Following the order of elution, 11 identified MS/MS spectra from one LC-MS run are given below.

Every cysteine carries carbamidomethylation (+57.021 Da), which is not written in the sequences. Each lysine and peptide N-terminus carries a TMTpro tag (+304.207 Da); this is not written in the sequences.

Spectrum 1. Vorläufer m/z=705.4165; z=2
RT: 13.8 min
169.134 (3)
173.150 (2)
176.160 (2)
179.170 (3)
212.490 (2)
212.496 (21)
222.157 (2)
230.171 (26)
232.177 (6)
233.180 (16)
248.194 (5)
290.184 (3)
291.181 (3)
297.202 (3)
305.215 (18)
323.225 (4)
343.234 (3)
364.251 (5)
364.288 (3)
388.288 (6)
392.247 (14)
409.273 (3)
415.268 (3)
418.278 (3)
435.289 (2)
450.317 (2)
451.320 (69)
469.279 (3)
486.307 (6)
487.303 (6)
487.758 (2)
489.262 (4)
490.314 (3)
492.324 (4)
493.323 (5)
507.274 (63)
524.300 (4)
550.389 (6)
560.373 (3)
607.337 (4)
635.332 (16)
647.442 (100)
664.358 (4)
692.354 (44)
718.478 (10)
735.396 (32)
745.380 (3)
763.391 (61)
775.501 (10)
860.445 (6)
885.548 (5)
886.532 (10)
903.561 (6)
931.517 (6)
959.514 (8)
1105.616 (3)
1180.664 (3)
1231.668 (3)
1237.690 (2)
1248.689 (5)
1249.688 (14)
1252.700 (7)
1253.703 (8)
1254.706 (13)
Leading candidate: SDQGAPVK, 0.99
Chemical formula: C49[13C]14H106N12[15N]4O19 | Precursor error: +0.9 ppm | Bonds covered: 7 of 7 | Residues whose order the peaks leave open: none
Peaks accounted for: intact tag 305.215, a1 364.251, b1 392.247, y1 451.320, b2-H2O 489.262, b2 507.274, y2 550.389, a3 607.337, b3 635.332, y3 647.442, a4 664.358, b4 692.354, y4 718.478, a5 735.396, b5-H2O 745.380, b5 763.391, y5 775.501, b6 860.445, y6-NH3 886.532, y6 903.561, a7 931.517, b7 959.514

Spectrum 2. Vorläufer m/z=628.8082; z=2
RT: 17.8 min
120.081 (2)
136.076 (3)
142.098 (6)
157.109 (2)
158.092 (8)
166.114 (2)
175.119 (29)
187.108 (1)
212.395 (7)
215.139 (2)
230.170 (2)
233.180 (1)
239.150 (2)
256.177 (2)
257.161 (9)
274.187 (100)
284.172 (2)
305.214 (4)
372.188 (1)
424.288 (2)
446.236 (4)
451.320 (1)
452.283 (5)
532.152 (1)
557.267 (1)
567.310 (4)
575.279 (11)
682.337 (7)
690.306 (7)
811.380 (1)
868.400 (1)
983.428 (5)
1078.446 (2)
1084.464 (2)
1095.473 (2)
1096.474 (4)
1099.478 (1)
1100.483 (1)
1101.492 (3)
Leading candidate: FDDEGDVR, 0.99
Chemical formula: C47[13C]7H82N12[15N]2O20 | Precursor error: +1.0 ppm | Bonds covered: 7 of 7 | Residues whose order the peaks leave open: none
Peaks accounted for: F immonium 120.081, y1-H2O 157.109, y1-NH3 158.092, y1 175.119, y2-H2O 256.177, y2-NH3 257.161, y2 274.187, intact tag 305.214, y3-NH3 372.188, a1 424.288, y4 446.236, b1 452.283, y5-H2O 557.267, b2 567.310, y5 575.279, b3 682.337, y6 690.306, b4 811.380, b5 868.400, b6 983.428

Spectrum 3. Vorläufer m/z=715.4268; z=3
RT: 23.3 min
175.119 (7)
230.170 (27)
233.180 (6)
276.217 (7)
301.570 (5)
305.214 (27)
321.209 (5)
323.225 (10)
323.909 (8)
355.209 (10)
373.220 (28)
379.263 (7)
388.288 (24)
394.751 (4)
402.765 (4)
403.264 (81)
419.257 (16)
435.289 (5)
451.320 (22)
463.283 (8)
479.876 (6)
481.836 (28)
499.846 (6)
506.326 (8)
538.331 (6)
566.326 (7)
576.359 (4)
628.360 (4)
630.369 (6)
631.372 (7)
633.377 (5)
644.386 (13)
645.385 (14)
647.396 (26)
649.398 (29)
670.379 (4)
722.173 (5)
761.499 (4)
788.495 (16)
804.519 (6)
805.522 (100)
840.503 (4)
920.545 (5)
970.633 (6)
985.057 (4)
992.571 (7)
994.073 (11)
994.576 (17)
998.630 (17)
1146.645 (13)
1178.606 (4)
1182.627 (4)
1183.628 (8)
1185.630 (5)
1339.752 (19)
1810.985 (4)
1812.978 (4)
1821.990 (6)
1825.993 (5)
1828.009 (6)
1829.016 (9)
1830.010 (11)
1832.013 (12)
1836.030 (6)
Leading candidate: NFKPEDPTRK, 0.99
Chemical formula: C78[13C]21H161N19[15N]6O26 | Precursor error: +0.7 ppm | Bonds covered: 6 of 9 | Residues whose order the peaks leave open: P4-E5, P7-R9
Peaks accounted for: intact tag 305.214, internal-PTR 355.209, y4-NH3++ 394.751, y4++ 403.264, b1 419.257, y1 451.320, a2 538.331, b2 566.326, b6++ 670.379, y4-NH3 788.495, y4 805.522, y5 920.545, a3 970.633, b3 998.630, y7 1146.645, b6 1339.752

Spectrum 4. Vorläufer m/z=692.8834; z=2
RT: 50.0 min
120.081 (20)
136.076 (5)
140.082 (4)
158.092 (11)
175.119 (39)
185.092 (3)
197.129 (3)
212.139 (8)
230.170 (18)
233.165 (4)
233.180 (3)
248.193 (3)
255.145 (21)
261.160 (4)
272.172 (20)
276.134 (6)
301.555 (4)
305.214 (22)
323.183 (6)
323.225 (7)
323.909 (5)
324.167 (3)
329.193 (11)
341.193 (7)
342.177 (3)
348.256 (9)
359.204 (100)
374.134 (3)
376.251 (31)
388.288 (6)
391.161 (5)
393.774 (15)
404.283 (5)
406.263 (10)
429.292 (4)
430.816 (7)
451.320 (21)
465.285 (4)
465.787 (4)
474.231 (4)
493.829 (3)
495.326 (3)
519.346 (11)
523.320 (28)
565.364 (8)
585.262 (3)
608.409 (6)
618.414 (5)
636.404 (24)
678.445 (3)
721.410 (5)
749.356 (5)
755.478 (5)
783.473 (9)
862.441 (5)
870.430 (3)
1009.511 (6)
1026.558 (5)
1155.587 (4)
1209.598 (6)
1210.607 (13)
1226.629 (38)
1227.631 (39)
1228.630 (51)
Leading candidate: AFLFQDSPR, 0.99
Chemical formula: C58[13C]7H98N14[15N]2O17 | Precursor error: +3.7 ppm | Bonds covered: 8 of 8 | Residues whose order the peaks leave open: none
Peaks accounted for: F immonium 120.081, y1-NH3 158.092, y1 175.119, internal-SP 185.092, internal-FL-CO 233.165, y2-NH3 255.145, internal-FL 261.160, y2 272.172, internal-FQ 276.134, intact tag 305.214, y3-H2O 341.193, y3-NH3 342.177, a1 348.256, y3 359.204, b1 376.251, internal-FQD 391.161, y4 474.231, a2 495.326, b2 523.320, y5-NH3 585.262, a3 608.409, b3 636.404, y6 749.356, a4 755.478, b4 783.473, y7 862.441, y8 1009.511, b6 1026.558

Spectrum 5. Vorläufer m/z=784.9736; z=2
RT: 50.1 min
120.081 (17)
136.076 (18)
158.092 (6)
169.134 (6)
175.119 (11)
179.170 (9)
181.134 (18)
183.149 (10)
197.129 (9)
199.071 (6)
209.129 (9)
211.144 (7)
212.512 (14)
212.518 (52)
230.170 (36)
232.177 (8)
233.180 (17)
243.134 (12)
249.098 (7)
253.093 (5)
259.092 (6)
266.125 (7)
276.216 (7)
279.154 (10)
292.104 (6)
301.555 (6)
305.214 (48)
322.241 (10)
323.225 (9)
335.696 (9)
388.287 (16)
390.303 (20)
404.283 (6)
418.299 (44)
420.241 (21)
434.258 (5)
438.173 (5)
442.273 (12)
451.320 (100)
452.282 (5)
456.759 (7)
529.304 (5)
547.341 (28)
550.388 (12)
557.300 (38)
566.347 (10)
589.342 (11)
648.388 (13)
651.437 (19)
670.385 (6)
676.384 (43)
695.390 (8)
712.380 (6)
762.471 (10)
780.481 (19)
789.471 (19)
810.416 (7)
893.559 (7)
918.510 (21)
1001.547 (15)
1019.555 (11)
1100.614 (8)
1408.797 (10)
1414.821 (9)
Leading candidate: LEEIETVK, 0.99
Chemical formula: C58[13C]14H123N11[15N]4O22 | Precursor error: +0.5 ppm | Bonds covered: 7 of 7 | Residues whose order the peaks leave open: none
Peaks accounted for: intact tag 305.214, a1 390.303, b1 418.299, y1 451.320, b2 547.341, y2 550.388, a3 648.388, y3 651.437, b3 676.384, y4-H2O 762.471, y4 780.481, b4 789.471, y5 893.559, b5 918.510, b6-H2O 1001.547, b6 1019.555, b7-H2O 1100.614

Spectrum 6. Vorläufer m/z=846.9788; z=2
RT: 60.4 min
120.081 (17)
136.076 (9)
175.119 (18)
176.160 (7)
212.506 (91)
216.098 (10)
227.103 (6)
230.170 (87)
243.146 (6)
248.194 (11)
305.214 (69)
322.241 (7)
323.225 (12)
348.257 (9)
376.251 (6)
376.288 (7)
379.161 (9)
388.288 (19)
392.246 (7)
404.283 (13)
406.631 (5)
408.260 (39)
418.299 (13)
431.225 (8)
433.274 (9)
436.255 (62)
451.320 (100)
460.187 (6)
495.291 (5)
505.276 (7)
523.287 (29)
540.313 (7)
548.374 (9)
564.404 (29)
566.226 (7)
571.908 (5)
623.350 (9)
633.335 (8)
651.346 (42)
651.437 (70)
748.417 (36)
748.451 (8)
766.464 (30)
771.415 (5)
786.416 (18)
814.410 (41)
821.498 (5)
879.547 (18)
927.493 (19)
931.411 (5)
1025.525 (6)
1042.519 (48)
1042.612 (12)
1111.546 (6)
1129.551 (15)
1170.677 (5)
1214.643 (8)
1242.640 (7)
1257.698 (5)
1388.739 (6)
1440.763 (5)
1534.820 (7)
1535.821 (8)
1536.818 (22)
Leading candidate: MSQYLDSLK, 0.99
Chemical formula: C63[13C]14H127N13[15N]4O22S | Precursor error: +1.0 ppm | Bonds covered: 8 of 8 | Residues whose order the peaks leave open: none
Peaks accounted for: Y immonium 136.076, internal-SQ 216.098, intact tag 305.214, internal-SQY 379.161, a1 408.260, b1 436.255, y1 451.320, a2 495.291, b2-H2O 505.276, b2 523.287, y2 564.404, a3 623.350, b3-H2O 633.335, b3 651.346, y3 651.437, y4-H2O 748.451, y4 766.464, a4 786.416, b4 814.410, y5 879.547, b5 927.493, b6 1042.519, y6 1042.612, b7-H2O 1111.546, b7 1129.551, y7 1170.677, a8 1214.643, b8 1242.640, y8 1257.698

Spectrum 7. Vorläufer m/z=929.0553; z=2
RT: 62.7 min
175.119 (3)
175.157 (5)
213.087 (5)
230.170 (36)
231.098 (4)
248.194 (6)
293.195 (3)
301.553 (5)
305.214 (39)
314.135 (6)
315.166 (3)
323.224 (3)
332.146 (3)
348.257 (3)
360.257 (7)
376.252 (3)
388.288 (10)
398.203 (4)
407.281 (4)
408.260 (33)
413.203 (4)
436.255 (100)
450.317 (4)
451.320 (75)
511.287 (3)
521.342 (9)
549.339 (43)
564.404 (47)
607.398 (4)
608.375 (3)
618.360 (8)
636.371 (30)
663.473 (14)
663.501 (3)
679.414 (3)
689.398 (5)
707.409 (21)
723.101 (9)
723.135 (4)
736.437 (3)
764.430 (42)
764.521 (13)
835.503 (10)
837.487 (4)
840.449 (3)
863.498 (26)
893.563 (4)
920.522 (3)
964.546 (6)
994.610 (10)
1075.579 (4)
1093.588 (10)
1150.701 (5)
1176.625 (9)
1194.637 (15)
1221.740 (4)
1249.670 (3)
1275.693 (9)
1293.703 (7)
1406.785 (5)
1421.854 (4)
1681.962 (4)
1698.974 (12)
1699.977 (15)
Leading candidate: MLSAGVTETVLK, 0.99
Chemical formula: C70[13C]14H147N15[15N]4O24S | Precursor error: +1.2 ppm | Bonds covered: 11 of 11 | Residues whose order the peaks leave open: none
Peaks accounted for: internal-TE-H2O 213.087, internal-TE 231.098, intact tag 305.214, internal-TET-H2O 314.135, internal-SAGV 315.166, internal-TET 332.146, a1 408.260, b1 436.255, y1 451.320, a2 521.342, b2 549.339, y2 564.404, a3 608.375, b3-H2O 618.360, b3 636.371, y3 663.473, a4 679.414, b4-H2O 689.398, b4 707.409, a5 736.437, b5 764.430, y4 764.521, a6 835.503, b6 863.498, y5 893.563, b7 964.546, y6 994.610, b8-H2O 1075.579, b8 1093.588, y8 1150.701, b9-H2O 1176.625, b9 1194.637, y9 1221.740, b10-H2O 1275.693, b10 1293.703, b11 1406.785, y11 1421.854

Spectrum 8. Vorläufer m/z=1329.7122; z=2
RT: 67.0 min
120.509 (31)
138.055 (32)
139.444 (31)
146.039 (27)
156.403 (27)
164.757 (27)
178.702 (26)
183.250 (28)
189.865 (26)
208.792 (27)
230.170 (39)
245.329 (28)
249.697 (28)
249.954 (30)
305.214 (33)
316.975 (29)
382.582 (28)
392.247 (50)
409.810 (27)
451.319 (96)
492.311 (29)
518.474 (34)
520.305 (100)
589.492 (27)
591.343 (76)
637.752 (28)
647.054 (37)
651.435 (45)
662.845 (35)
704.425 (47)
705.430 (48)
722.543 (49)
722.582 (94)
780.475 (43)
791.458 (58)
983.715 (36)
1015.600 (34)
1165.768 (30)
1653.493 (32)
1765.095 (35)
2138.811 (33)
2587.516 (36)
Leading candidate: SQALSPEASVDEGGVFESLK, 0.90
Chemical formula: C104[13C]14H190N24[15N]4O40 | Precursor error: +2.0 ppm | Bonds covered: 8 of 19 | Residues whose order the peaks leave open: P6-F16, S18-L19
Peaks accounted for: intact tag 305.214, b1 392.247, y1 451.319, a2 492.311, b2 520.305, b3 591.343, y3 651.435, b4 704.425, y4 780.475, b5 791.458

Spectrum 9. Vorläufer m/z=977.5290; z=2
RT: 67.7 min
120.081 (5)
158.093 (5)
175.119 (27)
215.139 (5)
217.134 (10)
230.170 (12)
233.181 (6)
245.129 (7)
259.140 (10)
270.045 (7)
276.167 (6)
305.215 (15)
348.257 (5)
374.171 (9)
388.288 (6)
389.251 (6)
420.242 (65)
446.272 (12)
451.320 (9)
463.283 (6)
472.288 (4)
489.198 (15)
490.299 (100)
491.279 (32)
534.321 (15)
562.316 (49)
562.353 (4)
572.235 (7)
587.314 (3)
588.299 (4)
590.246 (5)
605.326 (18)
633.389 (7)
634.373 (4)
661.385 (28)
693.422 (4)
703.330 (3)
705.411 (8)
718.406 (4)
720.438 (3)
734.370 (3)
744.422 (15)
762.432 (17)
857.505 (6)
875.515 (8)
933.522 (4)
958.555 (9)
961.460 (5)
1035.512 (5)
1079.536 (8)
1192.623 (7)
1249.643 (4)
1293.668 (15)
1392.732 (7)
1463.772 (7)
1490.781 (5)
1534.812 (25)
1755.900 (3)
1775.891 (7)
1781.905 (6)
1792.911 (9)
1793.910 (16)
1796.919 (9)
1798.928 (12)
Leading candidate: DAAVTLTPFEDTLTR, 0.99
Chemical formula: C80[13C]7H141N19[15N]2O29 | Precursor error: +2.8 ppm | Bonds covered: 12 of 14 | Residues whose order the peaks leave open: T7-F9
Peaks accounted for: F immonium 120.081, y1-NH3 158.093, y1 175.119, internal-TL 215.139, internal-PF-CO 217.134, internal-PF 245.129, y2-NH3 259.140, y2 276.167, intact tag 305.215, internal-PFE 374.171, y3 389.251, b1 420.242, a2 463.283, y4-H2O 472.288, internal-PFED 489.198, y4 490.299, b2 491.279, a3 534.321, b3 562.316, y5-H2O 587.314, y5-NH3 588.299, internal-PFEDT 590.246, y5 605.326, a4 633.389, b4 661.385, internal-PFEDTL 703.330, y6 734.370, b5-H2O 744.422, b5 762.432, b6-H2O 857.505, b6 875.515, b7-H2O 958.555, y8-NH3 961.460, y9 1079.536, y10 1192.623, y11 1293.668, y12 1392.732, y13 1463.772, y14 1534.812

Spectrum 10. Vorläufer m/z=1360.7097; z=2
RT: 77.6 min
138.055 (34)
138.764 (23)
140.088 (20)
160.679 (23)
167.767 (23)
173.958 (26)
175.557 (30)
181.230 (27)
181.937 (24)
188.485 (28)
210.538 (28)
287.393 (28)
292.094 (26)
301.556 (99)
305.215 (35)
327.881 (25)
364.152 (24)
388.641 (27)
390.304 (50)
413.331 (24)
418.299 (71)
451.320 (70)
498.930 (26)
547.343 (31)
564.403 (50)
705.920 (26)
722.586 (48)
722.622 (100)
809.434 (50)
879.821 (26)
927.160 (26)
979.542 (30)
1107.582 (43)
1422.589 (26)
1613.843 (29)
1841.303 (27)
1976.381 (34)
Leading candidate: LEFDGLYITEQPSEDDIK, 0.90
Chemical formula: C110[13C]14H192N22[15N]4O41 | Precursor error: -1.5 ppm | Bonds covered: 7 of 17 | Residues whose order the peaks leave open: F3-D4, G5-L6, Y7-Q11, P12-D16
Peaks accounted for: intact tag 305.215, a1 390.304, b1 418.299, y1 451.320, b2 547.343, y2 564.403, b4 809.434, b6 979.542, y7 1107.582, b11 1613.843

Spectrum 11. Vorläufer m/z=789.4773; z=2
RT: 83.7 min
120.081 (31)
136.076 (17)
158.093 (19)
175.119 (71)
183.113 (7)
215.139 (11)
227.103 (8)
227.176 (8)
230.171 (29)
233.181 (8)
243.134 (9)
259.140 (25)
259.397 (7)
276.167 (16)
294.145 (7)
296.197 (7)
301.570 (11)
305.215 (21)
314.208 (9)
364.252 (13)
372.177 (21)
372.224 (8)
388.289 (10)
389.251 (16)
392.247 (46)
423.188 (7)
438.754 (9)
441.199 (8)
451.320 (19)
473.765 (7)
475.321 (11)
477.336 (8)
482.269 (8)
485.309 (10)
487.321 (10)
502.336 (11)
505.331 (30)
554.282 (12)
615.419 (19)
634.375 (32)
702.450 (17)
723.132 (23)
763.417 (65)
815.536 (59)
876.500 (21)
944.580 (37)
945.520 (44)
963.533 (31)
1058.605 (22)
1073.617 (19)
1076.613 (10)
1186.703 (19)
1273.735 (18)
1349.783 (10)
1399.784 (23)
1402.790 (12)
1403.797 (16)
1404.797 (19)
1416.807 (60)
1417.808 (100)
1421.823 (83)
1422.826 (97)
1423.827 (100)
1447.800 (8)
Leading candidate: SLEELSLLLTR, 0.99
Chemical formula: C64[13C]7H125N15[15N]2O22 | Precursor error: +2.5 ppm | Bonds covered: 10 of 10 | Residues whose order the peaks leave open: none
Peaks accounted for: y1-NH3 158.093, y1 175.119, internal-LT 215.139, internal-LL 227.176, internal-LE 243.134, y2-NH3 259.140, y2 276.167, internal-LSL-H2O 296.197, intact tag 305.215, internal-LSL 314.208, a1 364.252, internal-LEE 372.177, y3-NH3 372.224, y3 389.251, b1 392.247, a2 477.336, y4-NH3 485.309, b2-H2O 487.321, y4 502.336, b2 505.331, y5 615.419, b3 634.375, y6 702.450, b4 763.417, y7 815.536, b5 876.500, y8 944.580, b6-H2O 945.520, b6 963.533, b7-H2O 1058.605, y9 1073.617, b7 1076.613, y10 1186.703

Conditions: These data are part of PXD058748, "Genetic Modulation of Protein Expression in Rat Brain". In terms of species, the sample is from Rattus norvegicus. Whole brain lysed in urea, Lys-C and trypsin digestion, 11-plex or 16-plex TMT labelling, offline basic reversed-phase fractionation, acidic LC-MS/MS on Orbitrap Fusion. Enzyme: trypsin. MS2 spectra: HCD, acquired on Orbitrap Fusion.